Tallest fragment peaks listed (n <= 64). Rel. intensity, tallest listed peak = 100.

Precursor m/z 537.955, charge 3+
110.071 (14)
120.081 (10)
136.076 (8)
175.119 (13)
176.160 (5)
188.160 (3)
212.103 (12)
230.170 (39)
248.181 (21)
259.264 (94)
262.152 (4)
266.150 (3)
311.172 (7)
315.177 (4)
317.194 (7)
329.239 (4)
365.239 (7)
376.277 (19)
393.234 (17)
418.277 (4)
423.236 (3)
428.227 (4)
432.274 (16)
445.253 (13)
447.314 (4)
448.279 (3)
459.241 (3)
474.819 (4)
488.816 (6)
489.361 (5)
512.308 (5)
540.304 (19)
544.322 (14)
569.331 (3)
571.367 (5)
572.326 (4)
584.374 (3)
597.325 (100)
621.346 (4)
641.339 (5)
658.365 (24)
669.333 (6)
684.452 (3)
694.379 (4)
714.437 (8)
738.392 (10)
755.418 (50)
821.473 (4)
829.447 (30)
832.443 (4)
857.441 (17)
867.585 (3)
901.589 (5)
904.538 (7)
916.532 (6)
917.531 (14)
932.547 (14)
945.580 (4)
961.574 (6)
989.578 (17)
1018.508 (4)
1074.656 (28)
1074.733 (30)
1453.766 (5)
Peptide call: [TMT6plex]-YFGPYPNVQAAR - very high
PTMs: a TMT 6/10/11-plex tag on the N-terminus | Elemental formula: C73[13C]4H111N18[15N]O19 | Calculated monoisotopic mass: 1610.8408 Da | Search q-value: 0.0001 | From protein: UvrABC system protein C (uvrC, P14951) | Species: Bacillus subtilis | Order not fixed by the main ion series: none
Ion assignments: b3 597.33, y7 755.42, whole tag 230.17, a5 829.45, y6 658.37, b2 540.30, b5 857.44, b1 393.23, y5 544.32, y1 175.12, y4 445.25, int(PN) 212.10, y7-17 738.39, Imm-F 120.08, Imm-Y 136.08, a1 365.24, y3 317.19, int(PNV) 311.17, y6-17 641.34, a2 512.31, b4 694.38, y4-17 428.23, a3 569.33

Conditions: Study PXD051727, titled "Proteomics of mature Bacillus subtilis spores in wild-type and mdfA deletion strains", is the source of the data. The biological source of the sample is Bacillus subtilis PY79. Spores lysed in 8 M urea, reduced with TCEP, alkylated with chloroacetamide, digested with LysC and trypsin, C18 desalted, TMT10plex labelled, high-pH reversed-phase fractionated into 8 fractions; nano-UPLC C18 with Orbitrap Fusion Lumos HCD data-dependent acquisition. The sample: strain: PY79; material: mature spores; extract: high pH reversed-phase peptide fraction; fraction: 5. Proteins were cut into peptides with trypsin.